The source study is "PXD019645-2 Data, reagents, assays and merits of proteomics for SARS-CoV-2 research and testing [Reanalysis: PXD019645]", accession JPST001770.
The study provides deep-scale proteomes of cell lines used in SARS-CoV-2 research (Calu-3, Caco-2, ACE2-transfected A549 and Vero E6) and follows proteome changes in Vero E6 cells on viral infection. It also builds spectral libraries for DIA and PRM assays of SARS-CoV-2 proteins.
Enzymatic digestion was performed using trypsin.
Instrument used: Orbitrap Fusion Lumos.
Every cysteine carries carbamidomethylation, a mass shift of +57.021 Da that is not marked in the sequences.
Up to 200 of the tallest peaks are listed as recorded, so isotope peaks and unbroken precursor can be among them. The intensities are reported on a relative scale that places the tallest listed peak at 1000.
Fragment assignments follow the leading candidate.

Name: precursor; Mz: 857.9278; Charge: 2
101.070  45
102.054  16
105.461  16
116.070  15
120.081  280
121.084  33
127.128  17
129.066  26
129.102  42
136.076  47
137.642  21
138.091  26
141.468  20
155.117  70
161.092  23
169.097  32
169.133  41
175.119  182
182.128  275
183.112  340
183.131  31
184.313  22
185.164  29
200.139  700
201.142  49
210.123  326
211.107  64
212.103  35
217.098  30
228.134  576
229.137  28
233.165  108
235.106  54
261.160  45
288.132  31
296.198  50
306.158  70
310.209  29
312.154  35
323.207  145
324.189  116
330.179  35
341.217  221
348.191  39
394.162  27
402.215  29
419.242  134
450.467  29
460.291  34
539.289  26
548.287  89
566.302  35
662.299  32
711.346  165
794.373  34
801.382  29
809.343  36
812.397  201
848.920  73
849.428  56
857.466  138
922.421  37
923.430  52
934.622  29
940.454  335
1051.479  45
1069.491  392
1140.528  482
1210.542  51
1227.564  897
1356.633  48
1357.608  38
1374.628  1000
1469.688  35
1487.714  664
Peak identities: 101.070 is a1 | 102.054 is Imm-E | 120.081 is Imm-F | 121.084 is Imm-F 13C | 136.076 is Imm-Y | 175.119 is y1 | 200.139 is a2 | 201.142 is a2 13C | 210.123 is b2-H2O | 211.107 is b2-NH3 | 217.098 is FS-H2O internal | 228.134 is b2 | 229.137 is b2 13C | 233.165 is IF-CO internal | 235.106 is FS internal | 261.160 is IF internal | 306.158 is y2 | 323.207 is b3-H2O | 324.189 is b3-NH3 | 330.179 is IFS-H2O internal | 341.217 is b3 | 348.191 is IFS internal | 394.162 is TYE internal | 402.215 is y3-NH3 | 419.242 is y3 | 548.287 is y4 | 711.346 is y5 | 812.397 is y6 | 848.920 is prec-H2O^2 | 849.428 is prec-H2O^2 13C | 923.430 is y7-NH3 | 940.454 is y7 | 1051.479 is y8-H2O | 1069.491 is y8 | 1140.528 is y9 | 1210.542 is y10-NH3 | 1227.564 is y10 | 1356.633 is y11-H2O | 1357.608 is y11-NH3 | 1374.628 is y11 | 1469.688 is y12-H2O | 1487.714 is y12
Rank 1: QVIFSAEQTYELMR - confident
Mods: none
Elemental formula: C76H119N19O24S
Calculated mass: 1713.8396 Da
Error: +0.8 ppm
Bond coverage: 12 of 13
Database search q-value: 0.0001
Observed mass: 1713.841 Da
Order not fixed by the main ion series: Q1-V2